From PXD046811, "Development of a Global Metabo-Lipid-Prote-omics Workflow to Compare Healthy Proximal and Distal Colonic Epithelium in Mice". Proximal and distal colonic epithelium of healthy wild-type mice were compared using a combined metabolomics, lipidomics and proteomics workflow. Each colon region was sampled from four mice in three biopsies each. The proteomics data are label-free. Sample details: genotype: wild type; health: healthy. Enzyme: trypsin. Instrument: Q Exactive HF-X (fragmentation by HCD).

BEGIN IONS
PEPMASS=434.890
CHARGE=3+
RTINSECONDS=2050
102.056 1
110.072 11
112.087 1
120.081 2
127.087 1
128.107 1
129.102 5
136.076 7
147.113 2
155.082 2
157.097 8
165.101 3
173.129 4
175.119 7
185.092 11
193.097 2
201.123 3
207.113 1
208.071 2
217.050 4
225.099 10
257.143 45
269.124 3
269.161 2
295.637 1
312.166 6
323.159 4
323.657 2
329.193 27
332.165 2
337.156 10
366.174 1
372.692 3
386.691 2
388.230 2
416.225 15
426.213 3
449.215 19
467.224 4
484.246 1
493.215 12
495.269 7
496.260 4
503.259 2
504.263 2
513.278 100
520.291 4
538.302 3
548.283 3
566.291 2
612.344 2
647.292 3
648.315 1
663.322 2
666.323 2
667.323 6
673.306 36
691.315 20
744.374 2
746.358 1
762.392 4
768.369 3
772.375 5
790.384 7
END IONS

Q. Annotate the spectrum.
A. 110.072 = immonium H, 112.087 = immonium R-NH3, 127.087 = int. PG-CO, 155.082 = int. PG, 157.097 = int. PS-CO, 165.101 = y3++, 173.129 = int. TV-CO, 175.119 = y1, 185.092 = int. PS, 201.123 = int. TV, 225.099 = b2, 257.143 = y5++, 269.124 = int. PGGG, 295.637 = b7++, 312.166 = y3-NH3, 329.193 = y3, 337.156 = b8-H2O++, 366.174 = int. PGGGP, 386.691 = b9-H2O++, 416.225 = y4, 467.224 = int. PGGGPT, 493.215 = b6, 495.269 = y5-H2O, 513.278 = y5, 612.344 = y6, 663.322 = a8, 673.306 = b8-H2O, 691.315 = b8, 762.392 = a9, 772.375 = b9-H2O, 790.384 = b9

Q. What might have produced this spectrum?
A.
1. SHPGGGPTVPSPGR | 0.99

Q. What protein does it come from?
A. Tensin-1 (Tns1, E9Q0S6), residues 636 to 649.

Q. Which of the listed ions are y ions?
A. y1, y3, y4, y5 and y6.